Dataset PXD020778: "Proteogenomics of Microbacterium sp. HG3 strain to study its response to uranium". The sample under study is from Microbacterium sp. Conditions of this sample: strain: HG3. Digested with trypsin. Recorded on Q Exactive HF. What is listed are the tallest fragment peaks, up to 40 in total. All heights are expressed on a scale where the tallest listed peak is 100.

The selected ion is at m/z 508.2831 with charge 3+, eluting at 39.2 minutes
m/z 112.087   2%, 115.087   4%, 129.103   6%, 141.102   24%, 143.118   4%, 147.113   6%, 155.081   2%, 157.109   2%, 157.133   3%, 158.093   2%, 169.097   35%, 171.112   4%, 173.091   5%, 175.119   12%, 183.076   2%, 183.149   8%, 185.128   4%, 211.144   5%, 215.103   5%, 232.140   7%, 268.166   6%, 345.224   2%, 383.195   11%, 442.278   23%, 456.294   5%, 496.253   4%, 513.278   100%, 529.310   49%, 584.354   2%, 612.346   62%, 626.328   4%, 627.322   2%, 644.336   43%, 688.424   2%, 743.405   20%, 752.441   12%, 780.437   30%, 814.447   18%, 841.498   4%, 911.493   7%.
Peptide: RIAGDVPAVDSPIGR, 65%; or RVAGEVPAVDSPIGR, 30%
The fragments do not clearly separate these candidates.
Neutral mass: 1521.827 Da
Identified fragments for the first candidate:
m/z 112.087   2% (imm(R-NH3)), 115.087   4% (?), 129.103   6% (?), 141.102   24% (int PA-CO), 143.118   4% (int AV-CO), 147.113   6% (?), 155.081   2% (?), 157.109   2% (y(1)-H2O), 157.133   3% (int IA-CO), 158.093   2% (y(1)-NH3), 169.097   35% (int PA), 171.112   4% (int AV), 173.091   5% (?), 175.119   12% (y(1)), 183.076   2% (?), 183.149   8% (int PI-CO), 185.128   4% (int IA), 211.144   5% (int PI), 215.103   5% (int DV), 232.140   7% (y(2)), 268.166   6% (int VPA), 345.224   2% (y(3)), 383.195   11% (int DVPA), 442.278   23% (y(4)), 456.294   5% (?), 496.253   4% (b(5)-NH3), 513.278   100% (b(5)), 529.310   49% (y(5)), 584.354   2% (a(6)), 612.346   62% (b(6)), 626.328   4% (y(6)-H2O), 627.322   2% (y(13)(2+)), 644.336   43% (y(6)), 688.424   2% (?), 743.405   20% (y(7)), 752.441   12% (a(8)), 780.437   30% (b(8)), 814.447   18% (y(8)), 841.498   4% (?), 911.493   7% (y(9)).